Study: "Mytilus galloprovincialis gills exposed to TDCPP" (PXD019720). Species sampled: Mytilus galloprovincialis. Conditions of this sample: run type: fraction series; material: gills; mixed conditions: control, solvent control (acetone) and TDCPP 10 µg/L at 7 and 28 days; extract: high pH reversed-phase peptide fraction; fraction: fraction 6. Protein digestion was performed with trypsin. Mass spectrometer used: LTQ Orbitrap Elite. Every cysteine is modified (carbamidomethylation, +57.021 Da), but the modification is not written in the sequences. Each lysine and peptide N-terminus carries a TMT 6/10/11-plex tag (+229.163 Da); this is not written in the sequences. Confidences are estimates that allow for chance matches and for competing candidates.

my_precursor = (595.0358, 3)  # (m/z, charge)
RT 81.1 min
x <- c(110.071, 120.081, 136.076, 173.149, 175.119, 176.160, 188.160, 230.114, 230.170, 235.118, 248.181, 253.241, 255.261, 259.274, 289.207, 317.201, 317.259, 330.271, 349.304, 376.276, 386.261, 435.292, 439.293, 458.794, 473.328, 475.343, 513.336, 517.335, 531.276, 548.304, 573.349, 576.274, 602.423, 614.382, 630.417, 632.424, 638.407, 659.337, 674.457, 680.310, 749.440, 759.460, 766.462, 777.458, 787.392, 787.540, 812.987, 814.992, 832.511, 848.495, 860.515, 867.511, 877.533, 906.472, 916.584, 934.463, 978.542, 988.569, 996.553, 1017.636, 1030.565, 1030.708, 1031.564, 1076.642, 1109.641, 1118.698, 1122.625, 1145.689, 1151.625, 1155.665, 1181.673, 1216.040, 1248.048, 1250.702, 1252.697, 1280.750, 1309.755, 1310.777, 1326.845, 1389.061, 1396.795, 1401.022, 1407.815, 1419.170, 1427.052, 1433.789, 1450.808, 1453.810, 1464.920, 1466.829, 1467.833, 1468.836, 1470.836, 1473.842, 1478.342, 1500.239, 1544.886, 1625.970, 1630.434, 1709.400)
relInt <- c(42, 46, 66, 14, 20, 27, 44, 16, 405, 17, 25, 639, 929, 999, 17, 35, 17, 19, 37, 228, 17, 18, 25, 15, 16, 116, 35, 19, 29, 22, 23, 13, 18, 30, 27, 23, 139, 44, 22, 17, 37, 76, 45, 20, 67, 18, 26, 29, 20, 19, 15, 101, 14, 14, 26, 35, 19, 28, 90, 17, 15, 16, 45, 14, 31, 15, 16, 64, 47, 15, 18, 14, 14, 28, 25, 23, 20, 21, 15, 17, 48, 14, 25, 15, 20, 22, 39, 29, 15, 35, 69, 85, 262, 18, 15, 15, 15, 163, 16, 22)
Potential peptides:
1) SKIETQYVK [near certain]
Bond coverage: 8 of 8
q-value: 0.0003
Protein: Proline-serine-threonine phosphatase interacting protein 2 (MGAL_10B020780, A0A8B6CUU3)
Residues: 48-56
Species: Mytilus galloprovincialis
Neutral mass: 1782.086 Da
Residues the ladder does not order: none
Fragment assignments: Y immonium (136.076), intact tag (230.170), a1 (289.207), b1 (317.201), y1 (376.276), b4++ (458.794), y2 (475.343), b6++ (573.349), y3 (638.407), b2 (674.457), y4-NH3 (749.440), y4 (766.462), b3 (787.540), y5 (867.511), b4 (916.584), y6-H2O (978.542), y6 (996.553), b5 (1017.636), y7 (1109.641), b6 (1145.689), b8 (1407.815)